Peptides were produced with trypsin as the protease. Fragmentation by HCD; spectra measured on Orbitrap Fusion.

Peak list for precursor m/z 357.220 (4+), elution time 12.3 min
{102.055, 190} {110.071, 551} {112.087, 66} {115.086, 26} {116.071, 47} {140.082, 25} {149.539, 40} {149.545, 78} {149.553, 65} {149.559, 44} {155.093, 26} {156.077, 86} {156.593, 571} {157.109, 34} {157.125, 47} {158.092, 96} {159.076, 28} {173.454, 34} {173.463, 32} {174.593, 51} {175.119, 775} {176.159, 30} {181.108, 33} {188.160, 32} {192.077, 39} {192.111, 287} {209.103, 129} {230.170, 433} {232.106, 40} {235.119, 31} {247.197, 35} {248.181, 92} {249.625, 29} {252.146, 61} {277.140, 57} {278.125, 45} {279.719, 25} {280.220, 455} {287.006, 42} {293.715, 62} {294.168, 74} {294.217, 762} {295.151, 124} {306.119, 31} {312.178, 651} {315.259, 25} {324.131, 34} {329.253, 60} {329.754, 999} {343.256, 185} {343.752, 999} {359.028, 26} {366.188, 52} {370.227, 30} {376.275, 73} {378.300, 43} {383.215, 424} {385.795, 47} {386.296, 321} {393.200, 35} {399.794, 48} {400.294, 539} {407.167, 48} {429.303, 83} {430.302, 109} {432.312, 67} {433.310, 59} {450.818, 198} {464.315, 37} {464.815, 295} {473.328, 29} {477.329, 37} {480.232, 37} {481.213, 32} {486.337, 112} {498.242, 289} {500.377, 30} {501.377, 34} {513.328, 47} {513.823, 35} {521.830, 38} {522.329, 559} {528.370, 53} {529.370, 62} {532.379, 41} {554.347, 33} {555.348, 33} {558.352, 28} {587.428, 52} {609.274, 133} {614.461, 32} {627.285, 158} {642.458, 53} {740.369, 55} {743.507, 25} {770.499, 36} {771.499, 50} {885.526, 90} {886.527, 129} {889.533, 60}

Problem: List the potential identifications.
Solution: (+229.16)-K(+229.16)VLEDAHR
Confidence: 99%
Next best: -

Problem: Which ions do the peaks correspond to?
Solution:
- y(1), 175.119
- y(2), 312.178
- y(2)^2, 156.593
- y(3), 383.215
- y(3)^2, 192.111
- y(4), 498.242
- y(4)^2, 249.625
- y(5), 627.285
- y(6), 740.369
- b(1), 587.428
- b(1)^2, 294.217
- b(2)^2, 343.752
- b(3)^2, 400.294
- b(4)^2, 464.815
- b(5)^2, 522.329
- y(1)-H2O, 157.109
- y(1)-NH3, 158.092
- y(2)-H2O, 294.168
- y(2)-NH3, 295.151
- y(3)-NH3, 366.188
- y(4)-H2O, 480.232
- y(4)-NH3, 481.213
- y(5)-H2O, 609.274
- b(5)-H2O^2, 513.328
- AH-CO internal, 181.108
- AH internal, 209.103
- DAH internal, 324.131
- immonium E, 102.055
- immonium H, 110.071
- immonium R-NH3, 112.087
- cleaved tag, 230.170

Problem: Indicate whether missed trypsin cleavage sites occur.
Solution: Yes: after K1 (1 in all).